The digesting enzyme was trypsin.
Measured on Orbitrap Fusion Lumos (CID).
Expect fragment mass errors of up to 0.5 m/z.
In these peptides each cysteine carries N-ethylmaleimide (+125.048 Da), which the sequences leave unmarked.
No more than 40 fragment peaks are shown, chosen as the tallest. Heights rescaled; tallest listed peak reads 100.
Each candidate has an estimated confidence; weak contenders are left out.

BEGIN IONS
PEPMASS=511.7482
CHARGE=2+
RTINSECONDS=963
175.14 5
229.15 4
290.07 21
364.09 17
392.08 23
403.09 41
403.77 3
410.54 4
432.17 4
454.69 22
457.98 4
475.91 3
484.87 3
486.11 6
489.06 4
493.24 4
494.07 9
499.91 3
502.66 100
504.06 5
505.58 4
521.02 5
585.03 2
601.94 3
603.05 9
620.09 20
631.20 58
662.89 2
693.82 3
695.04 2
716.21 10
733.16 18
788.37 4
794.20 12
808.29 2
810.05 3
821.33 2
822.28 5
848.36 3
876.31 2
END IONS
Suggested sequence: GGNYEVLDR
How sure: confident
Modified residues: none | Molecular formula: C43H67N13O16 | Calculated mass: 1021.4829 Da | Mass error: -1.0 ppm | Matched intensity: 82% | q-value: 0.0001 | Observed mass: 1021.482 Da | Order not shown by the fragments: none
Peak identities:
y1 175.14
b3 229.15
y2 290.07
a4 364.09
b4 392.08
y3 403.09
y7 2+ 454.69
prec-H2O 2+ 502.66
b5-NH3 504.06
b5 521.02
b6-NH3 603.05
b6 620.09
y5 631.20
b7-NH3 716.21
b7 733.16
y6 794.20
b8 848.36